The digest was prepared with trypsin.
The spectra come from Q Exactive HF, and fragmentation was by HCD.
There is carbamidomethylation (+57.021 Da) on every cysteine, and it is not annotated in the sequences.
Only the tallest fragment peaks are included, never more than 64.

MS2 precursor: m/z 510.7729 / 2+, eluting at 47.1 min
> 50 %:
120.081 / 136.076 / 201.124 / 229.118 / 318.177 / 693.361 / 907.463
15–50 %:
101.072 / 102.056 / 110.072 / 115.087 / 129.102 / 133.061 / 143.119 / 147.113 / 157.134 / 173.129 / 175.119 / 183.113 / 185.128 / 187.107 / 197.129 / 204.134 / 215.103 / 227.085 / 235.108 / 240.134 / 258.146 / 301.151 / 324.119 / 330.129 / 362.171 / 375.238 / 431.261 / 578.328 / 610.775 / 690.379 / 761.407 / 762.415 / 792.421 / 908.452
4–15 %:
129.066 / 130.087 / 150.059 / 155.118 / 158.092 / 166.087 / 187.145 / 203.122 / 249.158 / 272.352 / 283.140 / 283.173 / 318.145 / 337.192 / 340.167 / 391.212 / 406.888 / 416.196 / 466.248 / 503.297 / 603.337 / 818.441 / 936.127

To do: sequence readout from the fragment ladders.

Given a precursor m/z of 510.7729 and a charge of 2+, the neutral mass equals 1019.531 Da.

Take water plus a proton (19.018) as the start and read the y series from the C-terminus:
y1 147.113: +128.095 = K
y2 204.134: +57.021 = G
y3 318.177: +114.043 = N
y4 431.261: +113.084 = L/I
y5 578.328: +147.067 = F
y6 693.361: +115.033 = D
y7 792.421: +99.060 = V
y8 907.463: +115.042 = D
Mass difference, last y ion to MH+: 113.08 = L/I

The matched peptide is IDVDFINGK, calculated mass 1019.529 Da. The steps do not tell L from I, so the letters chosen there are not shown by the ladders.

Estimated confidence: almost certain
Explained peaks:
  120.081 imm(F)
  229.118 b2
  201.124 a2
  318.177 y3
  907.463 y8
  693.361 y6
  792.421 y7
  204.134 y2
  147.113 y1
  301.151 y3-NH3
  578.328 y5
  129.102 y1-H2O
  431.261 y4
  215.103 int DV
  187.107 y2-NH3
  330.129 int DVD
  362.171 int VDF
  130.087 y1-NH3